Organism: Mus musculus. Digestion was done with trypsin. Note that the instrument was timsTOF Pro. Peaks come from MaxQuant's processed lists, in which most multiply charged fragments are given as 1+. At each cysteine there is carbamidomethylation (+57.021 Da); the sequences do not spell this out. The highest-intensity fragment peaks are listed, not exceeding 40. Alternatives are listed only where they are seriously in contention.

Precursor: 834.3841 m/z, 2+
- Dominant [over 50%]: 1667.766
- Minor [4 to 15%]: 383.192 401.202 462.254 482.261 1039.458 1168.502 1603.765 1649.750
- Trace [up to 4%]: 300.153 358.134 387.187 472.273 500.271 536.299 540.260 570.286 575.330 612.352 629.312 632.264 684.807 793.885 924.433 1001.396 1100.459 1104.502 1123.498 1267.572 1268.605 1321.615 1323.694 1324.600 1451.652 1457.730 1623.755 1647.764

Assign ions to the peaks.
462.254 [y4], 924.433 [y8], 1039.458 [y9], 1168.502 [y10], 1267.572 [y11], 684.807 [y12++], 300.153 [b3], 401.202 [b4], 500.271 [b5], 629.312 [b6], 1104.502 [y10-CH4SO], 383.192 [b4-H2O], 482.261 [b5-H2O], 472.273 [a5], 1667.766 [precursor]

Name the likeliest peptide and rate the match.
ALDTVEDDM[Oxidation]SISVEK 99%

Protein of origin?
Squalene synthase (Fdft1, P53798), residues 78 to 92; number of other genes with the same peptide: 1.

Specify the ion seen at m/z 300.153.
m/z 300.153 is b3: the first 3 residues (ALD), charge 1+.